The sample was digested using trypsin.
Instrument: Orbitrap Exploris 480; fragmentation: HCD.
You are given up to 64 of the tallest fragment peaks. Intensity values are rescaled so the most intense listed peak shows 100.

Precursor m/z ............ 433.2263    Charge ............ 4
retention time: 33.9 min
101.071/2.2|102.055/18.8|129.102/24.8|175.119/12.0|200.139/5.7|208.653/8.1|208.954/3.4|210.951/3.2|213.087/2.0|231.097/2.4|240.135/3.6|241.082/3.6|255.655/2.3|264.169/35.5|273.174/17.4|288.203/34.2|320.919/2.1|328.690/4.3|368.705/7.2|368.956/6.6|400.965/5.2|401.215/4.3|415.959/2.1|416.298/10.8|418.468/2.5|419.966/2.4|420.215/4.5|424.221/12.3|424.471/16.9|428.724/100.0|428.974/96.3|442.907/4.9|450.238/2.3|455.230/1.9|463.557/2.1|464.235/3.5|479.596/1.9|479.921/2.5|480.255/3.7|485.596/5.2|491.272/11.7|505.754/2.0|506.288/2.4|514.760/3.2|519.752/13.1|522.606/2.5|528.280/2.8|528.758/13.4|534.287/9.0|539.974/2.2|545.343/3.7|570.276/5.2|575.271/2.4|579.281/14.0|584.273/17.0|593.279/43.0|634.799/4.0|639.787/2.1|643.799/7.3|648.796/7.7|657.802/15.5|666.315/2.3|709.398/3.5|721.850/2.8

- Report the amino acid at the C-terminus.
  That is arginine (R).

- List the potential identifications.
  - EEQRVREEEEKLR, very high, 99%

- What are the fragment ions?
  * 428.724 = p-H2O 4+
* 428.974 = p-NH3 4+
* 593.279 = b9 2+
* 264.169 = y4-H2O 2+
* 288.203 = y2
* 102.055 = a1
* 273.174 = y4 2+
* 584.273 = b9-H2O 2+
* 657.802 = b10 2+
* 528.758 = b8 2+
* 519.752 = b8-H2O 2+
* 175.119 = y1
* 491.272 = y11 3+
* 416.298 = y3
* 534.287 = y12 3+
* 208.653 = y3 2+
* 648.796 = b10-H2O 2+
* 368.705 = y11 4+
* 368.956 = y11 4+ iso1
* 200.139 = y3-NH3 2+
* 400.965 = y12 4+
* 328.690 = y5-H2O 2+
* 401.215 = y12 4+ iso1
* 545.343 = y4
* 241.082 = b2-H2O
* 464.235 = b7 2+
* 721.850 = b11 2+
* 231.097 = a2
* 101.071 = imm(Q)
* 455.230 = b7-H2O 2+